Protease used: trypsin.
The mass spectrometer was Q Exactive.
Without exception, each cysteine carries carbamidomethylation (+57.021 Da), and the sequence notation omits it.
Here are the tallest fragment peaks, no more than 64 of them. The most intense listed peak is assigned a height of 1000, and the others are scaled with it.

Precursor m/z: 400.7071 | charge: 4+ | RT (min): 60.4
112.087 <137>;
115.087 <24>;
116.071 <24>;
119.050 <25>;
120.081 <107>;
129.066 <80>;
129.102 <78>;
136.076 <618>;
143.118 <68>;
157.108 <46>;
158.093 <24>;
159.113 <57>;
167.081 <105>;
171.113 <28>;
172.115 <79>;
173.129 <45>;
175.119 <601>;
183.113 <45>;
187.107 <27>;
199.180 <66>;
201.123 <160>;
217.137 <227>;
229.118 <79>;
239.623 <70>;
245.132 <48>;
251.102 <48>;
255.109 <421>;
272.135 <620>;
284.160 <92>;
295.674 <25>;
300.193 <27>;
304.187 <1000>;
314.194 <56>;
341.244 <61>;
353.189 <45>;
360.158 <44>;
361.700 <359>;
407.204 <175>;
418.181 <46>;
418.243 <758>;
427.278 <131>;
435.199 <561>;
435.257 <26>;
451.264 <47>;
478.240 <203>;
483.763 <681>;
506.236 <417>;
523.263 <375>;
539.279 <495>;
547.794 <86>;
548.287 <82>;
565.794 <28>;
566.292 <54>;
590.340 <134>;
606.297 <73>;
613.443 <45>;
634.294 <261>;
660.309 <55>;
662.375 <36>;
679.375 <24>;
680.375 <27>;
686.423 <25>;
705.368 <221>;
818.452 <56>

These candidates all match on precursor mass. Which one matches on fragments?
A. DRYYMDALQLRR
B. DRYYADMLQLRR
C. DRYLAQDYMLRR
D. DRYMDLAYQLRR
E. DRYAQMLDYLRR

Option E.

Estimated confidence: very high, 99%
Assignments:
y1: 175.119
y4²⁺: 304.187
y5²⁺: 361.700
y6²⁺: 418.243
y7²⁺: 483.763
y8²⁺: 547.794
b2: 272.135
b3: 435.199
b4: 506.236
b5: 634.294
y1-H2O: 157.108
y1-NH3: 158.093
y2-NH3: 314.194
y3-NH3: 427.278
y4-NH3: 590.340
y4-NH3²⁺: 295.674
y5-NH3: 705.368
y5-NH3²⁺: 353.189
y6-NH3: 818.452
y8-NH3²⁺: 539.279
b2-NH3: 255.109
a3: 407.204
a4: 478.240
a5: 606.297
int(LD-CO): 201.123
int(ML-CO): 217.137
int(LD): 229.118
int(ML): 245.132
int(MLD): 360.158
imm(R-NH3): 112.087
imm(Y): 136.076